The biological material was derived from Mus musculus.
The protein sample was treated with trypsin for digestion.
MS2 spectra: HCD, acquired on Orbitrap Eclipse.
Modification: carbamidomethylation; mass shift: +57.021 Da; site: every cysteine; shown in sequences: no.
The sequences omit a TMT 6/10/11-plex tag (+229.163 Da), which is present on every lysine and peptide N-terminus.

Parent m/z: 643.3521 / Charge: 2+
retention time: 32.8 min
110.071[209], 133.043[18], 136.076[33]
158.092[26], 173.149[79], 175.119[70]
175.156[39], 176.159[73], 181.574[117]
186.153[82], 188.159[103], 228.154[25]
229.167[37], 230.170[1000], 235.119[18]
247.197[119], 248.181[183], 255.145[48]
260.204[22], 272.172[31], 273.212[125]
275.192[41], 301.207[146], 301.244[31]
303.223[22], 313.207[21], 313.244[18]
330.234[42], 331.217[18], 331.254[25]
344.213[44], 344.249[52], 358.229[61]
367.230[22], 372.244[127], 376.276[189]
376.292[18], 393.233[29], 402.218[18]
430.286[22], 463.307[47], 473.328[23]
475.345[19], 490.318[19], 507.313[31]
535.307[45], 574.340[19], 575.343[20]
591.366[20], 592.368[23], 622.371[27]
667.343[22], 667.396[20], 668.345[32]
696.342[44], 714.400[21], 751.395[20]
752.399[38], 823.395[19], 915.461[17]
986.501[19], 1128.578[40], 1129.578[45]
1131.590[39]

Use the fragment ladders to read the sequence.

The 2+ precursor ion, m/z 643.3521, has neutral mass 1284.690 Da.

y series from the C-terminal end, starting value H2O + H+ (19.018):
y1 376.276: +357.258 = K(+229.16)
y2 463.307: +87.031 = S
y3 591.366: +128.059 = Q
y4 751.395: +160.029 = C(+57.02)
Whole peptide (MH+) minus the last y ion: 534.30 = a gap (residues unknown)

The b ladder begins at 1.007 (a proton) and is read from the N-terminus:
b1 301.207: +300.200 = A with the terminal +229.16
b2 372.244: +71.037 = A
b3 535.307: +163.063 = Y
b5 823.395: +288.088 = a gap, perhaps C(+57.02) + Q
Delta mass, final b ion to full peptide (MH+ minus water): 444.29 = a gap, perhaps K(+229.16) + S

The matching sequence is AAYCQSK, which has a calculated mass of 1284.690 Da.

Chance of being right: 0.99
What each peak is:
376.276,y1
463.307,y2
591.366,y3
751.395,y4
301.207,b1
372.244,b2
535.307,b3
823.395,b5
574.340,y3-NH3
273.212,a1
344.249,a2
507.313,a3
133.043,immonium C(cam)
136.076,immonium Y
230.170,cleaved tag